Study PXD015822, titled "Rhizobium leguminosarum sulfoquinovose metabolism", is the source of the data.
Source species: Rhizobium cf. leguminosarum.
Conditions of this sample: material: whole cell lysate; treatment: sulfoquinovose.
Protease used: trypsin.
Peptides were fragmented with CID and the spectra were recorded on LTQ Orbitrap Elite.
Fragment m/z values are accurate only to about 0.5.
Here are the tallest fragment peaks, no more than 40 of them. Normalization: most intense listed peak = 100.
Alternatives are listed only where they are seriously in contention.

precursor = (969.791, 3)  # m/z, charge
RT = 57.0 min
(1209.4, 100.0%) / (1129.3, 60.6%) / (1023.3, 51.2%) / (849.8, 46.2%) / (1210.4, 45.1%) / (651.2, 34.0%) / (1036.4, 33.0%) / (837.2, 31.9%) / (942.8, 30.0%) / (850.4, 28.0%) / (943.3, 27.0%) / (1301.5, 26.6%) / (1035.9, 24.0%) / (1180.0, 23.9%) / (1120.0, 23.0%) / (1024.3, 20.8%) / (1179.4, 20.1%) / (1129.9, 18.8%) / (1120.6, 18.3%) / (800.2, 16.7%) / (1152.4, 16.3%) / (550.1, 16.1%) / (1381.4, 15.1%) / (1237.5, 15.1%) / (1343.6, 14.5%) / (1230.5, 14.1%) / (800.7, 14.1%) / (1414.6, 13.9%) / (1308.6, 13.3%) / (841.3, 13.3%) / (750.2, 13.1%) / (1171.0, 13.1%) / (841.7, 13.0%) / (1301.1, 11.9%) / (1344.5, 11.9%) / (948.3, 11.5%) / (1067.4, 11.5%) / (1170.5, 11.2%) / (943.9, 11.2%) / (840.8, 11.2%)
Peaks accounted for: y4 550.1 | y5 +T 651.2 | y6 +V 750.2 | y7 +S 837.2 | y9 +GE 1023.3 | y10 +E 1152.4 | y11 +G 1209.4 | y12 +V 1308.6 | b11 1067.4 | b12 +Y 1230.5 | b13 +L 1343.6 | b14 +A 1414.6 | b16++ +GQ 800.2 | b17++ +V 849.8 | b19++ +GE 942.8 | b21++ +GE 1036.4 | b23++ +SV 1129.3 | b24++ +T 1180.0 | b25++ +D 1237.5 | b26++ +Q 1301.5 | b27++ +C(+57.02) 1381.4 | y8-H2O 948.3 | b17-H2O++ 840.8 | b23-H2O++ 1120.0 | b24-H2O++ 1170.5 | y9 isotope 1024.3 | y11 isotope 1210.4 | b13 isotope 1344.5
Proposed peptide: MSGAVIHGNTVYLAGQVGEGESVTDQC(+57.02)K, 99%
Bond coverage: 15 of 27; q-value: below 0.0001; Neutral mass: 2906.351 Da; Order not fixed by the main ion series: M1-V11, G15-Q16, G20-E21